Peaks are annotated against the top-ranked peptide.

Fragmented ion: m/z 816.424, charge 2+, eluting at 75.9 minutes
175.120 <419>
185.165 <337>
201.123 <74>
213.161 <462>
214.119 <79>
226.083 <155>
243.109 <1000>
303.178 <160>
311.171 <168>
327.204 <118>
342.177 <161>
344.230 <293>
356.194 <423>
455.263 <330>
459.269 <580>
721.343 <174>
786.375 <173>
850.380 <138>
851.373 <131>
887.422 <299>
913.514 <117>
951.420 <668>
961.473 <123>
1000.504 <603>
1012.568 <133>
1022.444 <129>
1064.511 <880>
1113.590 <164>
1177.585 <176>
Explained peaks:
y1 175.120
y3 303.178
y5 459.269
y8 850.380
y9 951.420
y10 1064.511
y11 1177.585
b2 213.161
b3 327.204
b4 455.263
y8-64 786.375
y9-64 887.422
y10-64 1000.504
y11-64 1113.590
a2 185.165
int(VN) 214.119
int(NQ) 243.109
int(VNQ) 342.177
int(NQI) 356.194
Peptide call: IVNQILTEM[+15.9949]DGVGAR
Probability: 99%
Molecular formula: C68H118N20O24S
Calculated mass: 1630.8349 Da
Intensity explained: 83%
Backbone bonds with an ion: 9 of 14
Stretches of unproven order: I1-V2, E8-D10, G11-V12, G13-A14

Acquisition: Digestion enzyme: trypsin. The spectra were recorded on Q Exactive.